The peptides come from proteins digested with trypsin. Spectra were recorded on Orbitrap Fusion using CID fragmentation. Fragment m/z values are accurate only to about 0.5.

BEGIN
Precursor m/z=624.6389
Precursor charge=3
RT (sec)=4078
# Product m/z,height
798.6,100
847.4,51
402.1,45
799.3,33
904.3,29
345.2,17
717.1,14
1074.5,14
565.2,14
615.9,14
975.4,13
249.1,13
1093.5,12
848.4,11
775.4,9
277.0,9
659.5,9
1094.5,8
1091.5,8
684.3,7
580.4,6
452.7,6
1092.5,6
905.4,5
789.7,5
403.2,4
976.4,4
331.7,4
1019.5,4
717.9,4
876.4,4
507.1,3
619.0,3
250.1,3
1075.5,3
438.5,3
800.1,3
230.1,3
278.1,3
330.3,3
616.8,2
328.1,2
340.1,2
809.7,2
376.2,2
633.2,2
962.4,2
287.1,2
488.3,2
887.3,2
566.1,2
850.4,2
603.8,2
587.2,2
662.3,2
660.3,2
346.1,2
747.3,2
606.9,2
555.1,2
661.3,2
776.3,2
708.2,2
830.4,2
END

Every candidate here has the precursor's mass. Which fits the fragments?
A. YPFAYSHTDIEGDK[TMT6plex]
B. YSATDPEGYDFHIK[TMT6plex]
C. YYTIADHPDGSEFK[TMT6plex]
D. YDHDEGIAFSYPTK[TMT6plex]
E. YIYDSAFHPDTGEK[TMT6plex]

E
b and y ions matched to peaks: 4 for A, 4 for B, 1 for C, 6 for D and 12 for E.

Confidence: very strong, 99%
Interpreted peaks:
249.1 → a2
277.0 → b2
376.2 → y1
438.5 → y6^2
488.3 → y2-17
507.1 → y7^2
580.4 → y8^2
615.9 → y9^2
659.5 → y10^2
684.3 → b12^2
717.1 → y11^2
798.6 → y12^2